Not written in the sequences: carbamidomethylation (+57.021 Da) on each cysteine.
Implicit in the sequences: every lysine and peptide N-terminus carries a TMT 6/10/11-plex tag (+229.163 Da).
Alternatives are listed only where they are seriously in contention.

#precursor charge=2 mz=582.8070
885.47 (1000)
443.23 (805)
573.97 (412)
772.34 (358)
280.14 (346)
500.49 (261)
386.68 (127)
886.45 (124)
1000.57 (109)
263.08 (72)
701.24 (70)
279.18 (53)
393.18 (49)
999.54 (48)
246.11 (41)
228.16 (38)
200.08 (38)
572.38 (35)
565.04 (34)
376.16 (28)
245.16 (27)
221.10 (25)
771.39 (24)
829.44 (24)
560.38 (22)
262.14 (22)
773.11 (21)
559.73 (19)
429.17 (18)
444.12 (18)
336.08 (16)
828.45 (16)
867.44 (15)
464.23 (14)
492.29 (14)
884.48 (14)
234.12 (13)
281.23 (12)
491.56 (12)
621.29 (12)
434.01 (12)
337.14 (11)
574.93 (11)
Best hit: NVEEAINF
Chance of being right: 0.99
Precursor mass error: -2.7 ppm
Cleavages seen: 6 of 7
Source protein: Aldehyde dehydrogenase family 3 member A2 (Aldh3a2, P30839)
Protein positions: 344-351
Organism: Rattus norvegicus
Precursor neutral mass: 1163.599 Da
Cleavage: one end was not made by the enzyme
Fragment ions:
- 280.14: y2
- 393.18: y3
- 443.23: b2
- 572.38: b3
- 701.24: b4
- 772.34: b5
- 885.47: b6
- 999.54: b7
- 262.14: y2-H2O
- 263.08: y2-NH3
- 376.16: y3-NH3
- 867.44: b6-H2O
- 573.97: precursor-H2O²⁺
- 444.12: b2 13C
- 886.45: b6 13C

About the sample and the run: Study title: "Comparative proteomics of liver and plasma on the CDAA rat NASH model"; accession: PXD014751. Source species: Rattus norvegicus. Sample details: strain: Han Wistar (RjHan:WI); time: 12 weeks on diet; diet: CDAA and CSAA animals mixed in one TMT plex. Protease: trypsin. The spectra come from Orbitrap Fusion Lumos, and fragmentation was by CID. Expect fragment mass errors of up to 0.5 m/z.